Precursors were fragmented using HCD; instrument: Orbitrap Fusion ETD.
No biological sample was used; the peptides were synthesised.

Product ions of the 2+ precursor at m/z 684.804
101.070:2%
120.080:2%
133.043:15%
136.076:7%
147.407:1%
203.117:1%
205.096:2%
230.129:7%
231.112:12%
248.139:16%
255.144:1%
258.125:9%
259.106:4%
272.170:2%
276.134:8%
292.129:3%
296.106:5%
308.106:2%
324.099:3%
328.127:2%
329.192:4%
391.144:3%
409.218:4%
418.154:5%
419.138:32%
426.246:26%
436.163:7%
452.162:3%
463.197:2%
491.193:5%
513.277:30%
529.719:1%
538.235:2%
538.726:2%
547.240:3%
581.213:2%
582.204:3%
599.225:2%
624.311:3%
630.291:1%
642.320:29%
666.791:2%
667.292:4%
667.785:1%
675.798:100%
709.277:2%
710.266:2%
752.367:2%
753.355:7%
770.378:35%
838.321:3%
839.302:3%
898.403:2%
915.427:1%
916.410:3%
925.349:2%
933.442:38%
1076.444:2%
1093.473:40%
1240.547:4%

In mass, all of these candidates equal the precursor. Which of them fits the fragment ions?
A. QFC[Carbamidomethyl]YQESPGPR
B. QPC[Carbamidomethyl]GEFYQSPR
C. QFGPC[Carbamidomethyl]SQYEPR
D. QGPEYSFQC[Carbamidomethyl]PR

QFC[Carbamidomethyl]YQESPGPR, listed as A.

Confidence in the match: 0.99
Peak identities: {"101.070": "a1", "120.080": "Imm-F", "133.043": "Imm-C(cam)", "136.076": "Imm-Y", "248.139": "a2", "255.144": "y2-NH3", "258.125": "b2-H2O", "259.106": "b2-NH3", "272.170": "y2", "276.134": "b2", "292.129": "internal YQ", "296.106": "internal C[Carbamidomethyl]Y-CO", "308.106": "internal FC[Carbamidomethyl]", "324.099": "internal C[Carbamidomethyl]Y", "329.192": "y3", "409.218": "y4-NH3", "418.154": "b3-H2O", "419.138": "b3-NH3", "426.246": "y4", "436.163": "b3", "452.162": "internal C[Carbamidomethyl]YQ", "513.277": "y5", "538.235": "y9-H2O++", "538.726": "y9-NH3++", "547.240": "y9++", "581.213": "b4-H2O", "582.204": "b4-NH3", "599.225": "b4", "624.311": "y6-H2O", "642.320": "y6", "675.798": "prec-H2O++", "709.277": "b5-H2O", "710.266": "b5-NH3", "752.367": "y7-H2O", "753.355": "y7-NH3", "770.378": "y7", "838.321": "b6-H2O", "839.302": "b6-NH3", "915.427": "y8-H2O", "916.410": "y8-NH3", "925.349": "b7-H2O", "933.442": "y8", "1076.444": "y9-NH3", "1093.473": "y9", "1240.547": "y10"}